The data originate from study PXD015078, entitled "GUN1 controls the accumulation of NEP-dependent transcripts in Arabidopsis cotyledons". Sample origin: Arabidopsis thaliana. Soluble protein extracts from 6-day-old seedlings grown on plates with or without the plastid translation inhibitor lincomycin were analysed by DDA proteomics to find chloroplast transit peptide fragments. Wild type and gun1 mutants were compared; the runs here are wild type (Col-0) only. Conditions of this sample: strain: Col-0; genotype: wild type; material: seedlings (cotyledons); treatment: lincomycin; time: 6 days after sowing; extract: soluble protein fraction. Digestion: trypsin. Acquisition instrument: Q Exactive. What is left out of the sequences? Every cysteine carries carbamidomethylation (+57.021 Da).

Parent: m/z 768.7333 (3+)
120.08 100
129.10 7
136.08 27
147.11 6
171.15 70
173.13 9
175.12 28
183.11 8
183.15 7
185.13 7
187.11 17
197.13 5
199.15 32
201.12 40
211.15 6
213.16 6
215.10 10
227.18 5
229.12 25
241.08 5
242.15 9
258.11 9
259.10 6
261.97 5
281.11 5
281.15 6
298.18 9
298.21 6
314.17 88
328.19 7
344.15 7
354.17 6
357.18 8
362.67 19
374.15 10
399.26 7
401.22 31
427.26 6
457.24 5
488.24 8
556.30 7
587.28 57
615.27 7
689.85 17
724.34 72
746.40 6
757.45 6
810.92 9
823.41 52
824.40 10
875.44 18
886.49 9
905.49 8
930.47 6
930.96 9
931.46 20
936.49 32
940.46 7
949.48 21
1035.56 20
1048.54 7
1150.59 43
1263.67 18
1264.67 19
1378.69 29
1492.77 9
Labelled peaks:
- 175.12: y1
- 401.22: y3
- 587.28: y5
- 724.34: y6
- 362.67: y6++
- 823.41: y7
- 936.49: y8
- 1035.56: y9
- 1150.59: y10
- 1263.67: y11
- 1378.69: y12
- 689.85: y12++
- 746.40: y13++
- 810.92: y14++
- 875.44: y15++
- 199.15: b2
- 314.17: b3
- 427.26: b4
- 354.17: y6-NH3++
- 930.47: y16-H2O++
- 930.96: y16-NH3++
- 171.15: a2
- 399.26: a4
- 187.11: internal VD-CO
- 201.12: internal DL-CO
- 213.16: internal VL
- 215.10: internal VD
- 229.12: internal DL
- 241.08: internal EE-H2O
- 242.15: internal LQ
- 258.11: internal QE
- 259.10: internal EE
- 328.19: internal VDL
- 344.15: internal DID
- 357.18: internal DLQ
- 931.46: y16-NH3++ iso1
- 1264.67: y11 iso1
Proposed peptide: VVDLQEELDIDVLVHGEPER (very high, 99%)
Modifications: none
Elemental formula: C100H162N26O36
Precursor mass error: +5.9 ppm
Bond coverage: 16 of 19
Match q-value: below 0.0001
Measured neutral mass: 2303.178 Da